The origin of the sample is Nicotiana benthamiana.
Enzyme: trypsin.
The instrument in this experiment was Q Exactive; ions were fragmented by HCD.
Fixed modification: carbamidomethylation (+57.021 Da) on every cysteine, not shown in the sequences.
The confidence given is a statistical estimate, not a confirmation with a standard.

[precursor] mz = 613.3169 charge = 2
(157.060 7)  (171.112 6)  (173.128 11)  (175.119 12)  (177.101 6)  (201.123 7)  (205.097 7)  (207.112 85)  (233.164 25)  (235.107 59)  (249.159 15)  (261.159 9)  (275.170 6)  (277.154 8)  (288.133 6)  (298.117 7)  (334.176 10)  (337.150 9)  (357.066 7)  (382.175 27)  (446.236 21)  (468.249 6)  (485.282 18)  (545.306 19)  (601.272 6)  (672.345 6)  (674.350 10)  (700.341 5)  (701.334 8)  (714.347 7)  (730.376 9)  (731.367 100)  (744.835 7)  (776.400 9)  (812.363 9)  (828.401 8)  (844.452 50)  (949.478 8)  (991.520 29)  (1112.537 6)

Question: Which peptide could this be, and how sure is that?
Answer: SFFLGQ[Deamidated]VGNGAK (99%)

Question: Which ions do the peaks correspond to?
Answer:
- y3+, 275.170
- y5+, 446.236
- y6+, 545.306
- y7+, 674.350
- y8+, 731.367
- y9+, 844.452
- y10+, 991.520
- b2+, 235.107
- b3+, 382.175
- y2-NH3+, 201.123
- y8-NH3+, 714.347
- a2+, 207.112
- int. LG, 171.112
- int. FL-CO, 233.164
- int. FL, 261.159

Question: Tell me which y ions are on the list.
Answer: y3, y5, y6, y7, y8, y9 and y10.

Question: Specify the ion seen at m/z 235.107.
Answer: Peak m/z 235.107 -> b2+: the first 2 residues (SF), charge 1+.

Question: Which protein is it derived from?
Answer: Glyoxylate/succinic semialdehyde reductase 1 (LOC104217511, A0A1U7VVX0, Nicotiana sylvestris), residues 158 to 169; the same sequence is also encoded elsewhere (other genes: 2).